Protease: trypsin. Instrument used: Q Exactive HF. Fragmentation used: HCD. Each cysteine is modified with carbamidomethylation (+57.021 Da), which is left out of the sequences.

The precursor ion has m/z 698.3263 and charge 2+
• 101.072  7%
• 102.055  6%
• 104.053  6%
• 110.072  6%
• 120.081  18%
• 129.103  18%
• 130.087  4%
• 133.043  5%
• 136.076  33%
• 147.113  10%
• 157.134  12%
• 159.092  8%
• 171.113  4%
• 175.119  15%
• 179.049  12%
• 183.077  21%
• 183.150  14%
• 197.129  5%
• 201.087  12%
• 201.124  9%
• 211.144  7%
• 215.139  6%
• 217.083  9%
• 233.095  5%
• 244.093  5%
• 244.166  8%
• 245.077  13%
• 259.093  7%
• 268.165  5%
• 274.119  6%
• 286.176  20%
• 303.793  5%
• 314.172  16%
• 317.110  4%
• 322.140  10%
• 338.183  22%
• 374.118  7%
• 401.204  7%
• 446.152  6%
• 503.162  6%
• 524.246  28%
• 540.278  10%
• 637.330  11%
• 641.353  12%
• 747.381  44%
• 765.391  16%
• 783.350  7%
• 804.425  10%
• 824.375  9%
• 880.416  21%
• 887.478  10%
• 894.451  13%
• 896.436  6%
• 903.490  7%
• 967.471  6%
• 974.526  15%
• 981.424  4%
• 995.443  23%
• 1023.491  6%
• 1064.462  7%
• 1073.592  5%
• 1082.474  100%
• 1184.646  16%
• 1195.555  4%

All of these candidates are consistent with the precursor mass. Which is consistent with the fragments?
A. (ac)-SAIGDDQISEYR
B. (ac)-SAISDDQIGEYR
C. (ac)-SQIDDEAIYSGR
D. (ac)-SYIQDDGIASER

B: (ac)-SAISDDQIGEYR.

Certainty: 99%
Explained peaks:
175.119,y1 +R
338.183,y2 +Y
524.246,y4 +GE
637.330,y5 +I
765.391,y6 +Q
880.416,y7 +D
995.443,y8 +D
1082.474,y9 +S
1195.555,y10 +I
201.087,b2 +(ac)-SA
314.172,b3 +I
401.204,b4 +S
747.381,y6-H2O
1064.462,y9-H2O
183.077,b2-H2O
102.055,a1
286.176,a3
171.113,int. IG
201.124,int. IS
244.093,int. DQ
446.152,int. SDDQ
101.072,Q immonium
136.076,Y immonium